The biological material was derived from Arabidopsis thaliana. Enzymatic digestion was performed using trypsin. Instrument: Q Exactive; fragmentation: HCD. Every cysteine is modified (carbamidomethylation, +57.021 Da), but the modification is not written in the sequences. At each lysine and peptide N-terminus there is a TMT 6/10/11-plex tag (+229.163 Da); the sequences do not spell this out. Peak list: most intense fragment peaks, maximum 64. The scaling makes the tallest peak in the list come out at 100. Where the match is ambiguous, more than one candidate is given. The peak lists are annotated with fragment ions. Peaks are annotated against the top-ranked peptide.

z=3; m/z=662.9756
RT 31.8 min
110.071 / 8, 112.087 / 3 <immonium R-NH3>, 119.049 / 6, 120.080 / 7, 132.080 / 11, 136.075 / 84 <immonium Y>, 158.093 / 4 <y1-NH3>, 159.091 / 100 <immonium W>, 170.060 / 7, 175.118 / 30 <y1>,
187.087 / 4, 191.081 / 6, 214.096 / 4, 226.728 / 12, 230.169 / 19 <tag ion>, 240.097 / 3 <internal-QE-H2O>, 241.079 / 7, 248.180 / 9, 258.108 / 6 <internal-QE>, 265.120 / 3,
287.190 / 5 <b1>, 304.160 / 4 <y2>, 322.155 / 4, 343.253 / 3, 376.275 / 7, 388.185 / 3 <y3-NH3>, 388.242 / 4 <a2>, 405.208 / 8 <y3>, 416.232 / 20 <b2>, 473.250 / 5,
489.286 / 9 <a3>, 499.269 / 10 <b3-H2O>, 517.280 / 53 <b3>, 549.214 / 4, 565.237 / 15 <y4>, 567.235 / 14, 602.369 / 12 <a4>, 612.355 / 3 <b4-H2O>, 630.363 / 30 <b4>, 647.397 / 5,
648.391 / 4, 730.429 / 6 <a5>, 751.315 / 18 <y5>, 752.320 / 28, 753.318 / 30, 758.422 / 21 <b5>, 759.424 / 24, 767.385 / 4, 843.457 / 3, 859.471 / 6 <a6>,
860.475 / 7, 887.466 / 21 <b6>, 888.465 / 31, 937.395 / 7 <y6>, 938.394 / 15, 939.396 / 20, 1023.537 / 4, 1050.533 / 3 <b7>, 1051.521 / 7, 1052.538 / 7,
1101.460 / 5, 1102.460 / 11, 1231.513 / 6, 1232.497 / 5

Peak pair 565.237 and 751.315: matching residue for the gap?
The spacing of 186.078 matches tryptophan (W), whose residue mass is 186.079.

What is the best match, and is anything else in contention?
- GETLQEYWWCTER, near certain, 99%

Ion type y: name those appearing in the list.
y1, y2, y3, y4, y5 and y6.